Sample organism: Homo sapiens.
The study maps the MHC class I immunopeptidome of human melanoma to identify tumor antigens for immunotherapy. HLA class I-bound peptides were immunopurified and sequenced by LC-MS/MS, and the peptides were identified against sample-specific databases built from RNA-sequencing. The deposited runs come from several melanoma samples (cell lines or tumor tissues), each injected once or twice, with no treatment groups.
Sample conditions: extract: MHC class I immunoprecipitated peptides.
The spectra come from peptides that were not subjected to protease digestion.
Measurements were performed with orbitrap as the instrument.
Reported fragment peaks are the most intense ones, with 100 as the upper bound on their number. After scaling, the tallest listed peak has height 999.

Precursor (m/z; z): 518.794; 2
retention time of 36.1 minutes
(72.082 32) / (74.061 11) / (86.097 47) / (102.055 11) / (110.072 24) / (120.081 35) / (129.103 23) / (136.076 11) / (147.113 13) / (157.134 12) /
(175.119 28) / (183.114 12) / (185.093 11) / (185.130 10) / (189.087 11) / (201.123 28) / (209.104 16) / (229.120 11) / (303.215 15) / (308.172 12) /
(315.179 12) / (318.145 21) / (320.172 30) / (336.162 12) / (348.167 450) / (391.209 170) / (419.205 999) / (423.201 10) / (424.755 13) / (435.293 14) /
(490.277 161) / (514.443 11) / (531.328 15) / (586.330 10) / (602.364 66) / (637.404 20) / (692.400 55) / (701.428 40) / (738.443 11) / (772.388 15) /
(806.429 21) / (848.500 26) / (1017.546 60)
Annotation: 72.082 -> Imm-V; 74.061 -> a(1); 102.055 -> Imm-E; 120.081 -> Imm-F; 175.119 -> y(1); 189.087 -> b(2); 303.215 -> y(2); 318.145 -> b(3)-H2O; 424.755 -> y(7)^2; 531.328 -> y(4); 602.364 -> y(5); 701.428 -> y(6); 848.500 -> y(7)
Peptide: TSFVAVEKR, probability 90%
Chemical formula: C46H77N13O14
Calculated mass: 1035.5713 Da
Share of listed intensity explained: 12%
Cleavages seen: 6 of 8
Protein: Protein mono-ADP-ribosyltransferase PARP4 (PARP4, Q9UKK3)
Taxon: Homo sapiens
Residues the ladder does not order: T1-S2, V6-E7